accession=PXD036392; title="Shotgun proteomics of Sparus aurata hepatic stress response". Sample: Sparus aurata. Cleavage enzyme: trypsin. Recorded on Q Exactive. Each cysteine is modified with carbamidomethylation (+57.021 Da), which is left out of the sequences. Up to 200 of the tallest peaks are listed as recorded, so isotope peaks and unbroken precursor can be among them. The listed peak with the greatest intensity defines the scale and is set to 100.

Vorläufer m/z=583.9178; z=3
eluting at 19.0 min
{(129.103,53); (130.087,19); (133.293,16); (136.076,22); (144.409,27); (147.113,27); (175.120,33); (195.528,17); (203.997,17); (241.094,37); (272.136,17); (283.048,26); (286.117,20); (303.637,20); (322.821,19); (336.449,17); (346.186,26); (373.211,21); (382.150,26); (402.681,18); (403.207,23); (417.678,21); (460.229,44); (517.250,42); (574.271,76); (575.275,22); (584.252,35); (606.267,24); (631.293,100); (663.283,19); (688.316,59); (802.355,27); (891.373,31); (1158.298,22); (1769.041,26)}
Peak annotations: 175.120 -> y1; 346.186 -> y4; 403.207 -> y5; 460.229 -> y6; 517.250 -> y7; 574.271 -> y8; 631.293 -> y9; 688.316 -> y10; 802.355 -> y12; 272.136 -> b2; 606.267 -> b6; 303.637 -> b6^2; 663.283 -> b7; 417.678 -> b10^2; 891.373 -> b11; 136.076 -> imm Y; 575.275 -> y8 13C
ID: RDGGYGGGGGGGGGGGGGGGGGGR 99%
Precursor error: -0.4 ppm
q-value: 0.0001
Protein: RRM domain-containing protein (A0A671Z320)
Location: 75-98
Measured neutral mass: 1748.732 Da
Order not fixed by the main ion series: R1-D2, G3-G6